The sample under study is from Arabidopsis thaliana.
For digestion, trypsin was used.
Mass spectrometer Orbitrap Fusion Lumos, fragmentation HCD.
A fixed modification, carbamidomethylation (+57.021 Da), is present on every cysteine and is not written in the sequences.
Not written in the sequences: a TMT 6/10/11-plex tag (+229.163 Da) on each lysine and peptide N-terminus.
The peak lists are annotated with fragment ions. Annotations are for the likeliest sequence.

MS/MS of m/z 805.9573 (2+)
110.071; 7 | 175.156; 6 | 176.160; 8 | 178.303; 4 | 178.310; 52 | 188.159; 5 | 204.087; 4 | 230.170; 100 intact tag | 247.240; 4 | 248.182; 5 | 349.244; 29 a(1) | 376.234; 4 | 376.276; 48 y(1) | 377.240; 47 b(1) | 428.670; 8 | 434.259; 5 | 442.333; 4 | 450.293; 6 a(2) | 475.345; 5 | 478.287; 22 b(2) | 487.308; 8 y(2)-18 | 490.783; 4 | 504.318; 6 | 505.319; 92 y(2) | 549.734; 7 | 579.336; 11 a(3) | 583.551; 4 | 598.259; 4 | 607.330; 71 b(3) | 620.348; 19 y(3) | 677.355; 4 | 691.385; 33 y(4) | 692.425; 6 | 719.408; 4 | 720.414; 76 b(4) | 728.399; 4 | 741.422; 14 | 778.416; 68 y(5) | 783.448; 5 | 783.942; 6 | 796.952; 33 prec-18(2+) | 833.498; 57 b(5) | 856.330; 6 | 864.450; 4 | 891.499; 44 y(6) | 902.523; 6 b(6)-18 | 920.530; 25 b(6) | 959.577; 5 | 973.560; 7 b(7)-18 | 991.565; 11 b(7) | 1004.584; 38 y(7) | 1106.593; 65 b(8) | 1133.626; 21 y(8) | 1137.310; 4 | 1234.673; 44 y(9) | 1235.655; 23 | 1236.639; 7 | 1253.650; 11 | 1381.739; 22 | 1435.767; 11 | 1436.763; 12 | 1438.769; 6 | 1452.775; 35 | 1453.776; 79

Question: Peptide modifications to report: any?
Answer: No, there is none to report.

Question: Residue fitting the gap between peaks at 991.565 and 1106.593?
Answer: Between the peaks lies a gap of 115.028, matching aspartate (D), for which the residue mass is 115.027.

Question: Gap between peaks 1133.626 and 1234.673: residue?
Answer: The gap equals 101.047 and corresponds to threonine (T), which has a residue mass of 101.048.

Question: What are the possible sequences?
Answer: FTELLSADEK, 99%

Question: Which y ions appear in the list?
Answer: y1, y2, y3, y4, y5, y6, y7, y8 and y9.